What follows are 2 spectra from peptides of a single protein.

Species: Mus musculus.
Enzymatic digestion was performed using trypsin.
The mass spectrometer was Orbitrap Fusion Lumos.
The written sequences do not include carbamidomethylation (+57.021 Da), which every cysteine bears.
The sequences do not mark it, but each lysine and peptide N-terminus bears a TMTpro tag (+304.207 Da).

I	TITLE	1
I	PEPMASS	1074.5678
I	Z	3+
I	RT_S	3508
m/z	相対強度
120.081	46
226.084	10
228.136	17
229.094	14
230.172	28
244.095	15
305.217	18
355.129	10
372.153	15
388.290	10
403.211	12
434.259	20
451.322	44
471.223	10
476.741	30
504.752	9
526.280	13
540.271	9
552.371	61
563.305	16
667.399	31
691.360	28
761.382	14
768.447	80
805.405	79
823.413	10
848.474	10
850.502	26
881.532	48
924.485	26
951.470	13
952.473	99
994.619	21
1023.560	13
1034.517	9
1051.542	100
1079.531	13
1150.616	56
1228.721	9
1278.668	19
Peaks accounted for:
ion	m/z
y1 +K	451.322
y2 +T	552.371
y3 +D	667.399
y4 +T	768.447
y5 +I	881.532
y6 +L	994.619
y8 +SF	1228.721
b1 +E	434.259
b2 +E	563.305
b3 +Q	691.360
b4 +N	805.405
b5 +F	952.473
b6 +V	1051.542
b7 +V	1150.616
b8 +Q	1278.668
b6-NH3	1034.517
a5	924.485
internal NE-H2O	226.084
internal VQ	228.136
internal NN	229.094
internal NE	244.095
internal EQN	372.153
internal VQNE	471.223
imm F	120.081
whole tag	305.217
Assignment: EEQNFVVQNEINNMSFLITDTK
Reliability: high, 99%
Alternative assignments: none in contention

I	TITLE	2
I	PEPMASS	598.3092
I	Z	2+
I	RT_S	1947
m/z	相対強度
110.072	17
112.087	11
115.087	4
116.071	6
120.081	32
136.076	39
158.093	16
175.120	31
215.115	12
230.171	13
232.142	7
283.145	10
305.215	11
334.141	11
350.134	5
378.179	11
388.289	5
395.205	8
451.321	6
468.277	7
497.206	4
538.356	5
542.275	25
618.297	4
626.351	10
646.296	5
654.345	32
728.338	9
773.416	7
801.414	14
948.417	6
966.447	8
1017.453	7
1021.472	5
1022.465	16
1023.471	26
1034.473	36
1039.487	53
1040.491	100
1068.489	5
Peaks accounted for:
ion	m/z
y1 +R	175.120
y2 +G	232.142
y3 +Y	395.205
y4 +F	542.275
y6 +GE	728.338
b1 +Y	468.277
b3 +GE	654.345
b4 +F	801.414
y1-NH3	158.093
y2-NH3	215.115
y3-NH3	378.179
a3	626.351
a4	773.416
internal GEF	334.141
internal GEFY	497.206
imm R-NH3	112.087
imm F	120.081
imm Y	136.076
whole tag	305.215
Assignment: YGEFYGR
Reliability: high, 99%
Alternative assignments: none in contention

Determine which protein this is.
Ryanodine receptor 2 (Ryr2, E9Q401).